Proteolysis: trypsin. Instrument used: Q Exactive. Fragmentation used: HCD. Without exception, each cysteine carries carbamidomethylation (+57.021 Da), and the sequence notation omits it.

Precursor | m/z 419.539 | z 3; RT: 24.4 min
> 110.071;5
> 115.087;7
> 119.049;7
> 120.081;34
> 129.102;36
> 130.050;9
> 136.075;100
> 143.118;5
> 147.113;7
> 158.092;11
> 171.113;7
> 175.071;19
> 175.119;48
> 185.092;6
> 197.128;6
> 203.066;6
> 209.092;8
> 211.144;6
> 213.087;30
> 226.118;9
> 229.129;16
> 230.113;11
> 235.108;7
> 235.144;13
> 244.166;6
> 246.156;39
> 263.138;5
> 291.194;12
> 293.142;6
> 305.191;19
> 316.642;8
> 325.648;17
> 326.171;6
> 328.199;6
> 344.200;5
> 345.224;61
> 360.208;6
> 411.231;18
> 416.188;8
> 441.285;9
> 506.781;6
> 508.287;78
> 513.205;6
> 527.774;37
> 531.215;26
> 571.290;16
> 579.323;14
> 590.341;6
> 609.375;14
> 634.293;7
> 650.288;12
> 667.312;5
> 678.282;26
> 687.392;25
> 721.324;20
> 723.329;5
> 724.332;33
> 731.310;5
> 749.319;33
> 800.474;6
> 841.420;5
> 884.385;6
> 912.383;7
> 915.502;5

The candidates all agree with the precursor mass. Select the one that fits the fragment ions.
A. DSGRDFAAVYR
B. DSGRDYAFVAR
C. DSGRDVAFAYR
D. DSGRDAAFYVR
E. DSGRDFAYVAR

Which one? E, DSGRDFAYVAR. Ion matches (b and y): 11 for A, 10 for B, 7 for C, 7 for D and 14 for E.

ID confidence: 99%
Peak assignments: 175.119 y1 +R, 246.156 y2 +A, 345.224 y3 +V, 508.287 y4 +Y, 579.323 y5 +A, 841.420 y7 +DF, 527.774 y9²⁺ +GR, 571.290 y10²⁺ +S, 203.066 b2 +DS, 416.188 b4 +GR, 531.215 b5 +D, 678.282 b6 +F, 749.319 b7 +A, 912.383 b8 +Y, 158.092 y1-NH3, 229.129 y2-NH3, 328.199 y3-NH3, 513.205 b5-H2O, 731.310 b7-H2O, 175.071 a2, 650.288 a6, 721.324 a7, 884.385 a8, 143.118 internal-VA-CO, 171.113 internal-VA, 235.108 internal-AY, 235.144 internal-YV-CO, 263.138 internal-YV, 120.081 imm F, 136.075 imm Y